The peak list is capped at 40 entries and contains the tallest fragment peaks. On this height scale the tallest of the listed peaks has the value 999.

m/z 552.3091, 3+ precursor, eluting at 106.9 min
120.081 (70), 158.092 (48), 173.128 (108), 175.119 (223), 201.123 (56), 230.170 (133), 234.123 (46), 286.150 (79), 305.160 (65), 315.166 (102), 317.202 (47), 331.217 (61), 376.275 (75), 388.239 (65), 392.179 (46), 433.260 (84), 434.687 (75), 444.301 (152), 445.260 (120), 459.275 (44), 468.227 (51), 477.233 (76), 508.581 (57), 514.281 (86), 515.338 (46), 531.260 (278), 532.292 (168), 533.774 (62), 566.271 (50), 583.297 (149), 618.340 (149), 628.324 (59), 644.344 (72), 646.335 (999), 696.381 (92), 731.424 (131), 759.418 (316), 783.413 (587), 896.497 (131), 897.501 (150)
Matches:
- (+229.16)-SAGSNLISINFFR - 99%
Elemental formula: C72[13C]4H120N19[15N]O21; Matched intensity: 76%; Measured neutral mass: 1653.905 Da; Order not fixed by the main ion series: N10-F12
Peak labels: 646.335 -> b(5), 783.413 -> y(6), 759.418 -> b(6), 175.119 -> y(1), 532.292 -> b(4), 897.501 -> y(7) isotope, 583.297 -> y(4), 618.340 -> a(5), 230.170 -> cleaved tag, 896.497 -> y(7), 731.424 -> a(6), 445.260 -> b(3), 173.128 -> int. IS-28, 315.166 -> int. SNL, 696.381 -> y(5), 514.281 -> b(4)-18, 120.081 -> imm(F), 388.239 -> b(2), 305.160 -> y(2)-17, 628.324 -> b(5)-18, 201.123 -> int. IS, 566.271 -> y(4)-17, 158.092 -> y(1)-17, 317.202 -> b(1)

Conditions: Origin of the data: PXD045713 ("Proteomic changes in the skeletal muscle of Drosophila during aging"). Taxon: Drosophila melanogaster. Sample conditions: run type: fraction series; strain: w1118; material: thorax (skeletal muscle), male; mixed conditions: age 1 week and 8 weeks; fraction: 10. Protein digestion was performed with trypsin. Spectra were acquired by HCD fragmentation; the instrument was Orbitrap Fusion.